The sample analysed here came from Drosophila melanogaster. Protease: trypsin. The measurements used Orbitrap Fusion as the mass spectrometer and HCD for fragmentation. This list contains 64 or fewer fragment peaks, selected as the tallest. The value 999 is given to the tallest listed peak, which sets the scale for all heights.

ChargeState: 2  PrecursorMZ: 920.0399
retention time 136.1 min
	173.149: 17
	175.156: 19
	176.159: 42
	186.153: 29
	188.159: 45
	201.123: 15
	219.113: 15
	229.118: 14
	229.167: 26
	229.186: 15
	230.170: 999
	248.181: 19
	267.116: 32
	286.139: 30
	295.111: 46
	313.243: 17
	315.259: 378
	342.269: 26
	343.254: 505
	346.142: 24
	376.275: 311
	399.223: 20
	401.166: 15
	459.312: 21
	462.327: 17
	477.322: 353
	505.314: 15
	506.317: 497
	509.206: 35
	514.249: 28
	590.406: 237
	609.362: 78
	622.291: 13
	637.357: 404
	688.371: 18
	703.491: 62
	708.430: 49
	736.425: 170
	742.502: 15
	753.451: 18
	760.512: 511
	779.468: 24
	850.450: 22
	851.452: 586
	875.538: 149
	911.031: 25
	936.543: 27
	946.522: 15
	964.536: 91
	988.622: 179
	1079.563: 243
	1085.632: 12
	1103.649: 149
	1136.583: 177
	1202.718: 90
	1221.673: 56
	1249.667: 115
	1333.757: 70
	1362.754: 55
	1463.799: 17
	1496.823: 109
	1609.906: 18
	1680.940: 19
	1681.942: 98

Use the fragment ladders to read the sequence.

The uncharged mass of the precursor at m/z 920.0399 (2+) is 1838.065 Da.

y ions in order from the C-terminus, measured from water plus a proton (19.018):
y1 376.275: +357.257 = K(+229.16)
y2 477.322: +101.047 = T
y3 590.406: +113.084 = L/I
y4 703.491: +113.085 = L/I
y5 760.512: +57.021 = G
y6 875.538: +115.026 = D
y7 988.622: +113.084 = L/I
y8 1103.649: +115.027 = D
y9 1202.718: +99.069 = V
y10 1333.757: +131.039 = M
y11 1496.823: +163.066 = Y
Final y -> MH+: 342.25 = L/I with the terminal +229.16

b ions in order from the N-terminus, measured from a proton (1.007):
b1 343.254: +342.247 = L/I with the terminal +229.16
b2 506.317: +163.063 = Y
b3 637.357: +131.040 = M
b4 736.425: +99.068 = V
b5 851.452: +115.027 = D
b6 964.536: +113.084 = L/I
b7 1079.563: +115.027 = D
b8 1136.583: +57.020 = G
b9 1249.667: +113.084 = L/I
b10 1362.754: +113.087 = L/I
b11 1463.799: +101.045 = T
From the last b ion up to MH+ less water: 357.26 = K(+229.16)

The sequence assigned to this spectrum is (tmt)-IYMVDIDGLLTK(tmt), and its computed mass is 1838.063 Da. The ladders do not distinguish L from I.

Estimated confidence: confident, 99%
Ion assignments:
mz,ion
201.12,internal DI-28
229.12,internal DI
230.17,tag ion
267.12,internal YM-28
286.14,internal IDG
295.11,internal YM
315.26,a1
343.25,b1
346.14,internal MVD
376.28,y1
399.22,internal IDGL
401.17,internal DIDG
459.31,y2-18
477.32,y2
506.32,b2
509.21,internal YMVD
590.41,y3
609.36,a3
637.36,b3
703.49,y4
708.43,a4
736.43,b4
742.50,y5-18
760.51,y5
851.45,b5
875.54,y6
911.03,prec-18^2+
936.54,a6
946.52,b6-18
964.54,b6
988.62,y7
1079.56,b7
1085.63,y8-18
1103.65,y8
1136.58,b8
1202.72,y9
1221.67,a9
1249.67,b9
1333.76,y10
1362.75,b10
1463.80,b11
1496.82,y11